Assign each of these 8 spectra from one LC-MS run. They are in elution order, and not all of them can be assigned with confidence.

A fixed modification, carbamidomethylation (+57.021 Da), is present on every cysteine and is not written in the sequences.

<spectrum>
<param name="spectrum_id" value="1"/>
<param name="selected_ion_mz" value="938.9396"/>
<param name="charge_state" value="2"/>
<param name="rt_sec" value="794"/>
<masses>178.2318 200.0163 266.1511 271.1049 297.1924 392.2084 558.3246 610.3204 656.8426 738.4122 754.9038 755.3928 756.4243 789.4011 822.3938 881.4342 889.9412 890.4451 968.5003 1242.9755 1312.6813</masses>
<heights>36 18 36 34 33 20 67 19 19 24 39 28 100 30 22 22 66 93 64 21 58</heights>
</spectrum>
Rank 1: SNS(ph)PVSEKPDPTPAKDK
Estimated confidence: 0.85
Competing matches: S(ph)NSPVSEKPDPTPAKDK 0.05
The doubt is over which residue is modified.
Theoretical neutral mass: 1875.8615 Da
Share of listed intensity explained: 72%
Stretches of unproven order: S1-S3, P4-V5, S6-K8, P9-D10, P11-T12, P13-K17
Assigned peaks under the best match:
ion	m/z
b3-H3PO4	271.1049
internal PAK	297.1924
y5	558.3246
internal PTPAKD	610.3204
y12(2+)	656.8426
y7-H2O	738.4122
y14(2+)	754.9038
y7	756.4243
precursor-H3PO4(2+)	889.9412
precursor-H3PO4(2+) iso1	890.4451
y9	968.5003
y12	1312.6813

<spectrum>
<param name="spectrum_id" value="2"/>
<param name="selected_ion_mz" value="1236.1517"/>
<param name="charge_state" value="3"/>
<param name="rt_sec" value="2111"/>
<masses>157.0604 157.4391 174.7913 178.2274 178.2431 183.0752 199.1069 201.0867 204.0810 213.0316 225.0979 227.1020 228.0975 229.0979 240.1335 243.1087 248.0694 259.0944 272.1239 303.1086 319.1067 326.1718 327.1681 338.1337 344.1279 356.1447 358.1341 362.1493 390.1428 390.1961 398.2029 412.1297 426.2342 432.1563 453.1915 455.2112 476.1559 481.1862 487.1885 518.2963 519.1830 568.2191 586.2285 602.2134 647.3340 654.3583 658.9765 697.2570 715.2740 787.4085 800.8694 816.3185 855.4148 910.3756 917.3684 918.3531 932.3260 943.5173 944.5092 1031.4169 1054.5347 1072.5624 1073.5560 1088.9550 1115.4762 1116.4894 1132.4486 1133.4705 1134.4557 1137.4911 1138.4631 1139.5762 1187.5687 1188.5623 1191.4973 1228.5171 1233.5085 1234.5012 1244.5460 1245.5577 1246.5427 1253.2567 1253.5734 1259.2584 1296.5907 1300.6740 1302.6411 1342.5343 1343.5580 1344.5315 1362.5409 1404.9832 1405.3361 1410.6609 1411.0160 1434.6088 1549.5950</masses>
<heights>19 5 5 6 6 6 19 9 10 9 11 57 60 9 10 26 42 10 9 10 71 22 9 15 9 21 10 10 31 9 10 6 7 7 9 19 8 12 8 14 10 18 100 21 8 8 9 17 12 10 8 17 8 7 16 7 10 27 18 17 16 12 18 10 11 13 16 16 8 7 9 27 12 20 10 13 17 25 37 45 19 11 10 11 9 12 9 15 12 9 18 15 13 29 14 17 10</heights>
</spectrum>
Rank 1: S(ph)KAQKENSMEEPEEMDSQDAETTNTTEPMDHS
Estimated confidence: 0.50
Competing matches: SKAQKENS(ph)MEEPEEMDSQDAETTNTTEPMDHS 0.40
The doubt is over which residue is modified.
Assigned peaks under the best match:
ion	m/z
y2-H2O	225.0979
y2	243.1087
internal EEP-H2O	338.1337
internal PMD	344.1279
internal EEP	356.1447
y3	358.1341
internal PMDH	481.1862
internal MEEP	487.1885
y5-H2O	568.2191
y5	586.2285
internal PEEMD	602.2134
b6-H3PO4	654.3583
y6-H2O	697.2570
y6	715.2740
y7	816.3185
y8	917.3684
y9	1031.4169
y10	1132.4486
y11	1233.5085
y11 iso1	1234.5012
b11-H3PO4	1244.5460
b11-H3PO4 iso1	1245.5577
b11	1342.5343
y12-H2O	1344.5315
y12	1362.5409

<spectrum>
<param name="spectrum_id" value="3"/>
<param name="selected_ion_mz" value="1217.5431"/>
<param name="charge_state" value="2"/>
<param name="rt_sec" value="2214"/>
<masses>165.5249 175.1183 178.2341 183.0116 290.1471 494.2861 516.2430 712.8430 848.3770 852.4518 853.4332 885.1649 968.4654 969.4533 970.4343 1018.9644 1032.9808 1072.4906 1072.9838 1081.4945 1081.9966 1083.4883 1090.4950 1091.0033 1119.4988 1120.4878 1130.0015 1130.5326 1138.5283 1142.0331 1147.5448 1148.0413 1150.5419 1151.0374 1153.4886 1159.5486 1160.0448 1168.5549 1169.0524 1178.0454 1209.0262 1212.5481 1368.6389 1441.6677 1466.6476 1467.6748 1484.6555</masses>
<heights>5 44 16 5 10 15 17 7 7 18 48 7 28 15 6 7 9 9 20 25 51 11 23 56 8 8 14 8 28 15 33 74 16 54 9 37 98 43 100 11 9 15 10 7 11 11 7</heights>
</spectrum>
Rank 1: SLHRPFDDREAQELGS(ph)PEDR
Estimated confidence: 0.90
Theoretical neutral mass: 2433.0710 Da
Share of listed intensity explained: 41%
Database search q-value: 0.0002
Stretches of unproven order: S1-R4, P5-D7, R9-S16, P17-E18
Assigned peaks:
ion	m/z
y1	175.1183
y2	290.1471
b4	494.2861
y4	516.2430
b7	853.4332
b8	968.4654
b18(2+)	1072.9838
b19-H3PO4(2+)	1081.4945
b19-H3PO4(2+) iso1	1081.9966
precursor-H3PO4(2+)	1168.5549
precursor-H3PO4(2+) iso1	1169.0524
precursor-NH3(2+)	1209.0262
y11-H3PO4	1212.5481
y12-H3PO4	1368.6389
y12	1466.6476

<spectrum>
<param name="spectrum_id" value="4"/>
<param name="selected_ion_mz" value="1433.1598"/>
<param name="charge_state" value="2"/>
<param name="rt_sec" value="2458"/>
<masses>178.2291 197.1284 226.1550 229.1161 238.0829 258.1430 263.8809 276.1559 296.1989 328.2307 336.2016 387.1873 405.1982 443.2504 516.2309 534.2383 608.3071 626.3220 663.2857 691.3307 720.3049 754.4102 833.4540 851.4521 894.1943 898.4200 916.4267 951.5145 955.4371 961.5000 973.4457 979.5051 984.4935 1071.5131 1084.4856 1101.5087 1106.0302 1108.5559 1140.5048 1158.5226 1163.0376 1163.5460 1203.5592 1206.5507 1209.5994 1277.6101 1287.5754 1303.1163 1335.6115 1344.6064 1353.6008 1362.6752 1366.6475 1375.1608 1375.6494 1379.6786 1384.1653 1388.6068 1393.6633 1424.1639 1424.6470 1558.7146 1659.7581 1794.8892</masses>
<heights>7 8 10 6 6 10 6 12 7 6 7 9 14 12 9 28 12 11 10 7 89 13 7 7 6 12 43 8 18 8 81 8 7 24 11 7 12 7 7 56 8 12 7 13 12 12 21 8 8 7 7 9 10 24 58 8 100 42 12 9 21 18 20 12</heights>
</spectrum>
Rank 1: LTVENS(ph)PKQETGITEGQGPVGEEEEK
Estimated confidence: 0.99
Theoretical neutral mass: 2864.2965 Da
Share of listed intensity explained: 75%
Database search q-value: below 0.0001
Stretches of unproven order: L1-E4, N5-S6, P7-E10, G12-I13, P19-V20, E25-K26
Assigned peaks:
ion	m/z
b2-H2O	197.1284
internal PK	226.1550
internal VE	229.1161
y2-H2O	258.1430
y2	276.1559
b3-H2O	296.1989
y3-H2O	387.1873
y3	405.1982
b4	443.2504
y4-H2O	516.2309
y4	534.2383
b6-H3PO4	626.3220
y5	663.2857
y6	720.3049
b8-H3PO4	851.4521
y8-H2O	898.4200
y8	916.4267
y9-H2O	955.4371
y9	973.4457
b9-H3PO4	979.5051
y20(2+)	1071.5131
y10-NH3	1084.4856
y10	1101.5087
y21-H3PO4(2+)	1106.0302
b10-H3PO4	1108.5559
y11-H2O	1140.5048
y11	1158.5226
y22-H3PO4(2+)	1163.0376
y22-H3PO4(2+) iso1	1163.5460
b10	1206.5507
b11-H3PO4	1209.5994
y12	1287.5754
precursor-H3PO4(2+)	1384.1653
y13	1388.6068
precursor-H2O(2+)	1424.1639
precursor-NH3(2+)	1424.6470
y15	1558.7146
y16	1659.7581
b17-H3PO4	1794.8892

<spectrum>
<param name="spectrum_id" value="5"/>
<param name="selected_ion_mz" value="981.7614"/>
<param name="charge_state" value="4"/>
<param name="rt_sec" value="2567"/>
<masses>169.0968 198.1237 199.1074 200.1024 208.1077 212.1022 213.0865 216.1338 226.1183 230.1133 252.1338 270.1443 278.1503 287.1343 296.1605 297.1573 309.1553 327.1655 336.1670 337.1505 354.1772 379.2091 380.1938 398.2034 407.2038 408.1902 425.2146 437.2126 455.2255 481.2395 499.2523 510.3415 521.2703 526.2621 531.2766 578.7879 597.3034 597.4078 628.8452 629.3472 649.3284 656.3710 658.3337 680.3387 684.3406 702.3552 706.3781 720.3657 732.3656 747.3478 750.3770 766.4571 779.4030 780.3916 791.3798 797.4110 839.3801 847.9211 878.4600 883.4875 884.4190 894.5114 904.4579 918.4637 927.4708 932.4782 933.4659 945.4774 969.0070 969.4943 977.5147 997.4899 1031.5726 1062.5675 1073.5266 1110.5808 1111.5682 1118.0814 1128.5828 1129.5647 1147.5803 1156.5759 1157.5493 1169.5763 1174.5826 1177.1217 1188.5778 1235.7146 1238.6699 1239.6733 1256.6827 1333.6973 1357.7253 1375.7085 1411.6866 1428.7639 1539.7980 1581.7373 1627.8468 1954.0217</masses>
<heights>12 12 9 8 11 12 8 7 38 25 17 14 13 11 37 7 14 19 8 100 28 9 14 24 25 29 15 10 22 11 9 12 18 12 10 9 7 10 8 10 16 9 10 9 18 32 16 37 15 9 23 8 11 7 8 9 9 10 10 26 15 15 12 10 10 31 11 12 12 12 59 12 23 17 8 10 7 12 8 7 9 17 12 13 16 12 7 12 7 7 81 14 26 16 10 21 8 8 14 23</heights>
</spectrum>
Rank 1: QPQAPPTPQQTPATQTQGLPTQAQATPQHQQQHLLK
Estimated confidence: 0.99
Theoretical neutral mass: 3923.0038 Da
Share of listed intensity explained: 71%
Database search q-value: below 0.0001
Stretches of unproven order: Q1-P2, P5-T7, P8-Q9, P12-Q15, T16-Q17, G18-L19, P20-T21, A23-Q24, P27-Q28, H33-K36
Assigned peaks:
ion	m/z
internal AP	169.0968
a2	198.1237
internal PT	199.1074
internal QA	200.1024
b2-H2O	208.1077
internal QT-H2O	212.1022
b2	226.1183
internal QT	230.1133
internal TPA-H2O	252.1338
internal TPA	270.1443
internal PPT-H2O	278.1503
internal TQG	287.1343
internal PPT	296.1605
internal PQA	297.1573
internal TPQ-H2O	309.1553
internal TPQ	327.1655
b3-H2O	336.1670
b3-NH3	337.1505
b3	354.1772
internal QHL	379.2091
internal QTPA	398.2034
b4-H2O	407.2038
b4-NH3	408.1902
b4	425.2146
internal TPQQ	455.2255
internal PATQT	499.2523
y4	510.3415
internal PPTPQ	521.2703
internal PTQAQ	526.2621
y10(2+)	628.8452
y10(2+) iso1	629.3472
internal PPTPQQ	649.3284
b7-H2O	702.3552
y12-NH3(2+)	706.3781
b7	720.3657
internal PQHQQQ	747.3478
y6	766.4571
y15(2+)	878.4600
y7	894.5114
b9-H2O	927.4708
b9	945.4774
y17-NH3(2+)	969.0070
y17(2+)	977.5147
y8	1031.5726
y19(2+)	1062.5675
b10	1073.5266
y20-NH3(2+)	1118.0814
b11-H2O	1156.5759
b11-NH3	1157.5493
b11	1174.5826
y21(2+)	1177.1217
y10	1256.6827
y11	1357.7253
y25(2+)	1375.7085
y12	1428.7639
y13-NH3	1539.7980
y14	1627.8468
y17	1954.0217

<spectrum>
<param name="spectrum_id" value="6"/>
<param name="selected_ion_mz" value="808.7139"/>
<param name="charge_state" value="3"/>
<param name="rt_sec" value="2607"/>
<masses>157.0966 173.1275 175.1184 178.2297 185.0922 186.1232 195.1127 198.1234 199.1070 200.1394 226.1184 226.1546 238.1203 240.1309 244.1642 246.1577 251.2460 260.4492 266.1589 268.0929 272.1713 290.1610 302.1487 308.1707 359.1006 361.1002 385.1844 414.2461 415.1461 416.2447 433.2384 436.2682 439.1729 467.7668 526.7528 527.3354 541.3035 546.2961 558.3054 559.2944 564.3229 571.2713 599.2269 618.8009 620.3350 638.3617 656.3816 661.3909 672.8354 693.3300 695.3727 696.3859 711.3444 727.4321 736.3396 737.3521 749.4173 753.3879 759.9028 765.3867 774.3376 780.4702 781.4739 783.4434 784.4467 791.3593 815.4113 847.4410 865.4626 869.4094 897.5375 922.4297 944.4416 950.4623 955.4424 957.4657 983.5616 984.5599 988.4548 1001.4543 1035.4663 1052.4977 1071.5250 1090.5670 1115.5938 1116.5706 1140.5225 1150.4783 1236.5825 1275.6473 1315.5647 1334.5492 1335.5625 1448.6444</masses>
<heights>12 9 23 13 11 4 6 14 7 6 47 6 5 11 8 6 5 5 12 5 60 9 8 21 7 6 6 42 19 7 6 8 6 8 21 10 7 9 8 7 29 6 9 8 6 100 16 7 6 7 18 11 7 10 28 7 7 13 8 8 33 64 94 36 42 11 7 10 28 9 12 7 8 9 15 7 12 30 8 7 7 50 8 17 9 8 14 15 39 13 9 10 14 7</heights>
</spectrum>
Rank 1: GLHKQPGFPQPSPSDDPSLS(ph)PR
Estimated confidence: 0.95
Competing matches: GLHKQPGFPQPSPSDDPS(ph)LSPR 0.05
The doubt is over which residue is modified.
Theoretical neutral mass: 2423.1271 Da
Share of listed intensity explained: 39%
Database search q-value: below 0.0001
Stretches of unproven order: G1-H3, G7-F8, P9-Q10, P11-S12, P13-D16, P17-L19
Assigned peaks under the best match:
ion	m/z
y1	175.1184
y2	272.1713
b3-H2O	290.1610
internal PGF	302.1487
b3	308.1707
internal PSDD	415.1461
b8(2+)	433.2384
b4	436.2682
y3	439.1729
y10-H3PO4(2+)	526.7528
y5-H3PO4	541.3035
b5	564.3229
internal PSPSDD	599.2269
y12-H3PO4(2+)	618.8009
y6-H3PO4	638.3617
b6	661.3909
y6	736.3396
y7-H3PO4	753.3879
b8-H2O	847.4410
b8	865.4626
y9-H3PO4	955.4424
y10-H3PO4	1052.4977
b10	1090.5670
y10	1150.4783
y12-H3PO4	1236.5825
y12	1334.5492
y12 iso1	1335.5625

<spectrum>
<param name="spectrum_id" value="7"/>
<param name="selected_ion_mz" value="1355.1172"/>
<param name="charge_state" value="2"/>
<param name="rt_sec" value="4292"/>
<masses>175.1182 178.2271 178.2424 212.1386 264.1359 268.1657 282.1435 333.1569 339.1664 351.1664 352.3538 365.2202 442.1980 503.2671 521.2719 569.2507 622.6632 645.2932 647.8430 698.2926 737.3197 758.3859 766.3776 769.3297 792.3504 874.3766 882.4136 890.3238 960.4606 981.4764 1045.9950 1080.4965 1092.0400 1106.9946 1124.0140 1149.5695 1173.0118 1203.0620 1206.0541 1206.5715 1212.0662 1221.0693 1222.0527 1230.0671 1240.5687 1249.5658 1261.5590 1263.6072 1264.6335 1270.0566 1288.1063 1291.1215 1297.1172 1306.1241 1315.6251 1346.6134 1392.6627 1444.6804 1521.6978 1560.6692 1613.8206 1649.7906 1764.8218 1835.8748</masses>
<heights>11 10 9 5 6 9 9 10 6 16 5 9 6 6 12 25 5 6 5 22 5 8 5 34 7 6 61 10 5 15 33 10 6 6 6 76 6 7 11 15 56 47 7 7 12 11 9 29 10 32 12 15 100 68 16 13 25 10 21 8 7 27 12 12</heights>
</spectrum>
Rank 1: LGPPSS(ph)PSAADKEENPAVLAESCFR
Estimated confidence: 0.80
Competing matches: LGPPS(ph)SPSAADKEENPAVLAESCFR 0.15
The doubt is over which residue is modified.
Assigned peaks under the best match:
ion	m/z
y1	175.1182
internal PPS-H2O	264.1359
b3	268.1657
internal PPS	282.1435
internal GPPS	339.1664
b4	365.2202
b6-H3PO4	521.2719
y4	569.2507
y5	698.2926
y6	769.3297
b9	874.3766
y7	882.4136
y8	981.4764
y19(2+)	1045.9950
y20-H3PO4(2+)	1080.4965
y21-H3PO4(2+)	1124.0140
y10	1149.5695
y21(2+)	1173.0118
y23-H3PO4(2+)	1221.0693
y24-H3PO4(2+)	1249.5658
y23-NH3(2+)	1261.5590
y11	1263.6072
y23(2+)	1270.0566
precursor-H3PO4(2+)	1306.1241
precursor-NH3(2+)	1346.6134
y12	1392.6627
y13	1521.6978
b15	1560.6692
y14	1649.7906
y15	1764.8218
y16	1835.8748

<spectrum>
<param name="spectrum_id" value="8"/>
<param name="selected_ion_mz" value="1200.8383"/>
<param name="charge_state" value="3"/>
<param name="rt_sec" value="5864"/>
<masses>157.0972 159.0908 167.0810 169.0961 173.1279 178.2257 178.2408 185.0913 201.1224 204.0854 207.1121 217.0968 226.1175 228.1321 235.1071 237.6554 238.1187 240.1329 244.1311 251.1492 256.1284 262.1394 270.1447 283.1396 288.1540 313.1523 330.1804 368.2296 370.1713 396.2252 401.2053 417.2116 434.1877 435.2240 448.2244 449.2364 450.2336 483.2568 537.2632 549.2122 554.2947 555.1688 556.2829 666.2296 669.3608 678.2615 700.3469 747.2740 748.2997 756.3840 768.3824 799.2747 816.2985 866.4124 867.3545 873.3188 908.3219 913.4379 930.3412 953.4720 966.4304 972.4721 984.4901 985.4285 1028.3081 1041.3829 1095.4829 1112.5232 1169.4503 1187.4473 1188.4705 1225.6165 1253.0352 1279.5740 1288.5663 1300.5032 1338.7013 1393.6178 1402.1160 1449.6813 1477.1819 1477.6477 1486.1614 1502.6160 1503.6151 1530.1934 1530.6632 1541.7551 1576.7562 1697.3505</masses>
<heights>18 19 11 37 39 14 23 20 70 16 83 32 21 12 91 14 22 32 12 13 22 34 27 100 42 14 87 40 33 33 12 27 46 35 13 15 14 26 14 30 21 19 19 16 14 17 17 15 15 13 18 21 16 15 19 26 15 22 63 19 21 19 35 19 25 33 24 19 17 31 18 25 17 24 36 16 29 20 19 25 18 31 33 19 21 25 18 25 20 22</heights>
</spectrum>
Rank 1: FSISPANIASFSLTHLTDSDIEQGGS(ph)S(ph)EDGDKD
Estimated confidence: 0.80
Competing matches: something unlisted 0.20
Assigned peaks:
ion	m/z
a2	207.1121
b2-H2O	217.0968
b2	235.1071
internal SPA-H2O	238.1187
y2-H2O	244.1311
internal SPA	256.1284
y2	262.1394
internal SIS-H2O	270.1447
internal PAN	283.1396
internal SIS	288.1540
b3-H2O	330.1804
internal SPAN	370.1713
internal PANI	396.2252
b4-H2O	417.2116
y4	434.1877
b4	435.2240
internal FSLT	449.2364
y5	549.2122
internal PANIAS	554.2947
y6	678.2615
y7-H3PO4	747.2740
y10-H3PO4	1028.3081
b28-H3PO4(2+)	1477.6477

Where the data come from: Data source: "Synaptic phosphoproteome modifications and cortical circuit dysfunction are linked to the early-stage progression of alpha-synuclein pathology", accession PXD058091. The material is from Mus musculus. Conditions of this sample: strain: C57; material: sensorimotor cortex homogenate; treatment: alpha-synuclein preformed fibrils; time: 3 months post-injection; extract: phosphopeptide enrichment (PolyMAC). The protease here was trypsin. Fragmentation: HCD; instrument: Orbitrap Fusion Lumos.